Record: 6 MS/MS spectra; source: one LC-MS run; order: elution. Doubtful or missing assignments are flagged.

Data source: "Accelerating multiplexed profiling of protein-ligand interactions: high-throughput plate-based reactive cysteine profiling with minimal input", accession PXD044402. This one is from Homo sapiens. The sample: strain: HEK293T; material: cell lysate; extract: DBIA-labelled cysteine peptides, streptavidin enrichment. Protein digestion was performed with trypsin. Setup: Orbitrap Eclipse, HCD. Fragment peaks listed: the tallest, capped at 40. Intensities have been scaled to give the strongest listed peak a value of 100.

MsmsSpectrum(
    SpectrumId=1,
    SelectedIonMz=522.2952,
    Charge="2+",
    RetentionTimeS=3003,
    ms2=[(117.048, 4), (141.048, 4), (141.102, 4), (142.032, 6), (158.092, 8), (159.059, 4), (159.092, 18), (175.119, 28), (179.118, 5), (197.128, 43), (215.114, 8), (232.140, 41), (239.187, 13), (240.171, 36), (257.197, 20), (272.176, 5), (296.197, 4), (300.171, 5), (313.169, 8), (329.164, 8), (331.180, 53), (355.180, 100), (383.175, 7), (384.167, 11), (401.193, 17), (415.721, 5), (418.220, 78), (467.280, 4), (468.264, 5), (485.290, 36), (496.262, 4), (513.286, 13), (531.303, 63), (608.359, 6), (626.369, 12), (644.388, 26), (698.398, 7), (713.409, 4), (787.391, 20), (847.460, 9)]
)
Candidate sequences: unidentified

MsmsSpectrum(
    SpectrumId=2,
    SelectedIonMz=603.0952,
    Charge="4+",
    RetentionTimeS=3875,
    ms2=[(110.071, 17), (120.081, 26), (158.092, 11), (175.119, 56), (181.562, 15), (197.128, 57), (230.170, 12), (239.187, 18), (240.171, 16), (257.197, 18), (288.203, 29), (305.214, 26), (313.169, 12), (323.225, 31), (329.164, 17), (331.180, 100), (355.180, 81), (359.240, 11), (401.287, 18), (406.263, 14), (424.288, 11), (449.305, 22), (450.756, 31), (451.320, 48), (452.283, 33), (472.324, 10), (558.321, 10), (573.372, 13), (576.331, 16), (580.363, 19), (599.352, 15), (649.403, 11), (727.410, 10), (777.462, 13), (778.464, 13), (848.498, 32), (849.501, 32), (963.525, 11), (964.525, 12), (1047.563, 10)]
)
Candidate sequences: no reliable match

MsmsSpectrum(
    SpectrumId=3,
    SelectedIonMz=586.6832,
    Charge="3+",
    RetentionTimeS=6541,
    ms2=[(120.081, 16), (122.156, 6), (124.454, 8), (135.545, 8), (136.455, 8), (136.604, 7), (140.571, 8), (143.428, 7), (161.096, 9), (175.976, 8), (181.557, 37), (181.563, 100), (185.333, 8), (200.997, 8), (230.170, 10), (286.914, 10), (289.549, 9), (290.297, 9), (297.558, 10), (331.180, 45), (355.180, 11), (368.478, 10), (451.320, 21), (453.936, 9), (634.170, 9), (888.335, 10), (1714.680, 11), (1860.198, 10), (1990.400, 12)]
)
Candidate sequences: no peptide assigned

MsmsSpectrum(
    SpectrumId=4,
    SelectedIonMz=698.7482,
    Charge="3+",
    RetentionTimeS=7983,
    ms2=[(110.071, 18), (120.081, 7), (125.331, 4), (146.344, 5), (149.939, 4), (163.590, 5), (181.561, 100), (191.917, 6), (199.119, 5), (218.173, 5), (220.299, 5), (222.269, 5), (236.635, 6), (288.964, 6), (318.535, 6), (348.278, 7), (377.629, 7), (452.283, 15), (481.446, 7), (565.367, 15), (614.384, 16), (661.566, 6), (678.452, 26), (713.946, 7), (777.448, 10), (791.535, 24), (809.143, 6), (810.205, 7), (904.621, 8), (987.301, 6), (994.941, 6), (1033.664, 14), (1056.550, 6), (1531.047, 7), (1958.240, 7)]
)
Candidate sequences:
- (tmtpro)-FILLLEFHYYK(tmtpro) (very high)
Peaks accounted for:
| m/z | ion |
|---|---|
| 110.071 | Imm-H |
| 120.081 | Imm-F |
| 452.283 | b1 |
| 565.367 | b2 |
| 614.384 | y2 |
| 678.452 | b3 |
| 777.448 | y3 |
| 791.535 | b4 |
| 904.621 | b5 |
| 1033.664 | b6 |

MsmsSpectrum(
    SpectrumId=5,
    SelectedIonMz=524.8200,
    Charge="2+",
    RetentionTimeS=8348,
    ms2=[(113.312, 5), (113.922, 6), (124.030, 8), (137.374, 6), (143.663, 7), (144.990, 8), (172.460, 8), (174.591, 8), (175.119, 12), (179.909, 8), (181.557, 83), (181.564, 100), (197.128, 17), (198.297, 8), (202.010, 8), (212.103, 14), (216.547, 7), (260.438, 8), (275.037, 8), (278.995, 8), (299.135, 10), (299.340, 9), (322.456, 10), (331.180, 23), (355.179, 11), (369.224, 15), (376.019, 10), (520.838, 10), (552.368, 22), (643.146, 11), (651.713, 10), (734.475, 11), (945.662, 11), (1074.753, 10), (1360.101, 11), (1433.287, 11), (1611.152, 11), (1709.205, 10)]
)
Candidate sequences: not identified

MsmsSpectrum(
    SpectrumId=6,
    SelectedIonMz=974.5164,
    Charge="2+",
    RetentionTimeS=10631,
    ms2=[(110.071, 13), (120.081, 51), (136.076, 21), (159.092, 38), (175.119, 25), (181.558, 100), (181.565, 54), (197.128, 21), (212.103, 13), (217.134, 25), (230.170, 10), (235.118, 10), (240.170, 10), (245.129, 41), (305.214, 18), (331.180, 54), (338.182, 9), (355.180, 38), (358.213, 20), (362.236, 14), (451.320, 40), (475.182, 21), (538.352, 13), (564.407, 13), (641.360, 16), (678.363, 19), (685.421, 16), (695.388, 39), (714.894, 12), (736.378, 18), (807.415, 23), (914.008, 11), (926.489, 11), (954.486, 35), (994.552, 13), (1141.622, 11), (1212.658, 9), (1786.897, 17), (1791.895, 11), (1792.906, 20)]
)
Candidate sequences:
- (tmtpro)-GWGMAFWIPFIYR (high)
Peaks accounted for:
| m/z | ion |
|---|---|
| 120.081 | Imm-F |
| 136.076 | Imm-Y |
| 159.092 | Imm-W |
| 175.119 | y1 |
| 305.214 | cleaved tag |
| 338.182 | y2 |
| 358.213 | internal IPF |
| 362.236 | b1 |
| 678.363 | y5-NH3 |
| 695.388 | y5 |
| 736.378 | b4 |
| 807.415 | b5 |
| 926.489 | a6 |
| 954.486 | b6 |
| 994.552 | y7 |
| 1141.622 | y8 |
| 1212.658 | y9 |